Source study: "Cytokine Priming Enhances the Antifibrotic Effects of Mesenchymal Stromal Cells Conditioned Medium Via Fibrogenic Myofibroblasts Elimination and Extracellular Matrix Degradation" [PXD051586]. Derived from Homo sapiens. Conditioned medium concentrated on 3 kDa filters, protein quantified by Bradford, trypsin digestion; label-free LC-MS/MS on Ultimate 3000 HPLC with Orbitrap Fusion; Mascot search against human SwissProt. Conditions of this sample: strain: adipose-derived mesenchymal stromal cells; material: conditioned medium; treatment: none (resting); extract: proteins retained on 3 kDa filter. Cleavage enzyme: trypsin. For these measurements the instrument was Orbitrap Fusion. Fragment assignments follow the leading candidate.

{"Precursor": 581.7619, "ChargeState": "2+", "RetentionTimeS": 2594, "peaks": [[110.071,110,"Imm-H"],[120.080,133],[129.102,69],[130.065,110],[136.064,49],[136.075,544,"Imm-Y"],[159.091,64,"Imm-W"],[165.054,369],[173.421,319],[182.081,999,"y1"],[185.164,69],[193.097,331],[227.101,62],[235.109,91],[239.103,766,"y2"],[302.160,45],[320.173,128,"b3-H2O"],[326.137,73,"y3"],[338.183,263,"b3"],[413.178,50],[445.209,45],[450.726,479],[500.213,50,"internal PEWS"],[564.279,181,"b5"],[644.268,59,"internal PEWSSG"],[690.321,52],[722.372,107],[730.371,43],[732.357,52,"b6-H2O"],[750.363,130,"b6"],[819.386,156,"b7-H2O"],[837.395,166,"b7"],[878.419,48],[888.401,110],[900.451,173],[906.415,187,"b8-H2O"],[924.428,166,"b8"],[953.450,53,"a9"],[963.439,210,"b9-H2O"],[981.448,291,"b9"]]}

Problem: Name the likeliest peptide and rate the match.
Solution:
  LSHPEWSSGY | secure

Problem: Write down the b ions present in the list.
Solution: b3, b5, b6, b7, b8 and b9.